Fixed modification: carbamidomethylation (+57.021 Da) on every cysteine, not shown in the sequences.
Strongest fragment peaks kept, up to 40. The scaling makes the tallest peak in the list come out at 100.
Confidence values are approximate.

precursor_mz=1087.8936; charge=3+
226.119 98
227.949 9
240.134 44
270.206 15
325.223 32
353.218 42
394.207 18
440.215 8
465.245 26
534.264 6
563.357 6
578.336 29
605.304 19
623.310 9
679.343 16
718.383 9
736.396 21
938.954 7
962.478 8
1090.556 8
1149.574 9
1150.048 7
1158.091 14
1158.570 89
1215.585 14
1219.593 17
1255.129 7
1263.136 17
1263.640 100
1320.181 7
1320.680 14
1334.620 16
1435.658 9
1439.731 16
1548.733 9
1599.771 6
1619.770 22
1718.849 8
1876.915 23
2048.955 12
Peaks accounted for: 962.478 -> y7, 1090.556 -> y8, 1219.593 -> y9, 1334.620 -> y10, 1435.658 -> y11, 1548.733 -> y12, 1619.770 -> y13, 1718.849 -> y14, 1876.915 -> y16, 938.954 -> y16^2, 2048.955 -> y18, 1158.570 -> y21^2, 1263.640 -> y23^2, 1320.181 -> y24^2, 1439.731 -> y27^2, 623.310 -> b7, 736.396 -> b8, 1149.574 -> y21-H2O^2, 1150.048 -> y21-NH3^2, 1255.129 -> y23-NH3^2, 534.264 -> b6-H2O, 605.304 -> b7-H2O, 718.383 -> b8-H2O, 226.119 -> PQ internal, 240.134 -> PAA internal, 353.218 -> PAAI internal, 394.207 -> APQP internal, 440.215 -> PGLGN[+0.9840] internal, 465.245 -> PQPAA internal, 563.357 -> PAAIPL internal, 1320.680 -> y24^2 isotope
Top candidate: SAPQPAAIPLPGLGN[+0.9840]SAVALTDEQHFQEVFR
Assignment confidence: 0.85
Other candidates: none
PTMs: deamidation on N15 | Theoretical neutral mass: 3260.6466 Da | Error: +3.8 ppm | Share of listed intensity explained: 82% | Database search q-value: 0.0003 | Taxon: Myxococcus xanthus | Precursor neutral mass: 3260.659 Da | Stretches of unproven order: S1-Q4, P5-A7, P9-L10, P11-L13, G14-N15, S16-A17, H25-R31

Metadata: The sample under study is from Myxococcus xanthus DK 1622. Sample details: strain: DK1622 derivative. The protease here was trypsin. Run on Q Exactive.